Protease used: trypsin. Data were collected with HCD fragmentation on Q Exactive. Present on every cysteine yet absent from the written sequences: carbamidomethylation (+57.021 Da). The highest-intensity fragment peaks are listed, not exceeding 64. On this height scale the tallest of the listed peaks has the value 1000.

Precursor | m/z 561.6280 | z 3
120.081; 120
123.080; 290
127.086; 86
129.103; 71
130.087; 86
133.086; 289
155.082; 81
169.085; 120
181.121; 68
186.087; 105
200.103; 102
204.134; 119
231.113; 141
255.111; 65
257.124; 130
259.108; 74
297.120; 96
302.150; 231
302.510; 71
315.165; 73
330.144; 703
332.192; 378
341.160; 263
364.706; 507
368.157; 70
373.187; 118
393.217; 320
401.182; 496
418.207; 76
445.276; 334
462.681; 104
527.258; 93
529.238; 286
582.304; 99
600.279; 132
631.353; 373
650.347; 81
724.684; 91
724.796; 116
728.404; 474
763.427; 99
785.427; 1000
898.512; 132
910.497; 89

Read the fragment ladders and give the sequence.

From precursor m/z 561.6280 and charge 3+, the neutral mass comes to 1681.862 Da.

The y-ion series, read from the C-terminus, with a start of 19.018 (water plus a proton):
y2 204.134: +185.116 = maybe G + K; order not shown
y3 332.192: +128.058 = Q
y4 445.276: +113.084 = L/I
y5 631.353: +186.077 = W
y6 728.404: +97.051 = P
y7 785.427: +57.023 = G
y8 898.512: +113.085 = L/I
Taking the last y ion from MH+ leaves 784.36 = an unresolved gap

b ladder (N-terminus first), start = proton (1.007):
b2 259.108: +258.101 = a mass that would fit E + E
b3 330.144: +71.036 = A
b4 401.182: +71.038 = A
b5 529.238: +128.056 = Q
b6 600.279: +71.041 = A

Across the two ladders, b 600.279 to the complement of y 898.512: 185.09 = maybe A + N, or G + Q; order not shown

Result: [gap 258.101]AAQA[gap 185.09]LGPWLQ[gap 185.116], incomplete where a mass is shown. L is written for L/I.

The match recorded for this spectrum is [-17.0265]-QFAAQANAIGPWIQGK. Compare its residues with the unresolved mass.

258.101: [-17.0265]-QF, 258.100 by calculation
185.09: NA, 185.080 by calculation
185.116: GK, 185.116 by calculation
The whole peptide comes to 1681.858 Da, against 1681.862 measured.

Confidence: 99%
Marked peaks:
204.134 y2 +GK
332.192 y3 +Q
445.276 y4 +I
631.353 y5 +W
728.404 y6 +P
364.706 y6^2
785.427 y7 +G
393.217 y7^2
898.512 y8 +I
259.108 b2 +[-17.0265]-QF
330.144 b3 +A
401.182 b4 +A
529.238 b5 +Q
600.279 b6 +A
129.103 y1-H2O
130.087 y1-NH3
315.165 y3-NH3
231.113 a2
302.150 a3
373.187 a4
127.086 int GP-CO
155.082 int GP
186.087 int AN
200.103 int AQ
257.124 int ANA
341.160 int GPW
418.207 int FAAQ
582.304 int PWIQG
120.081 F immonium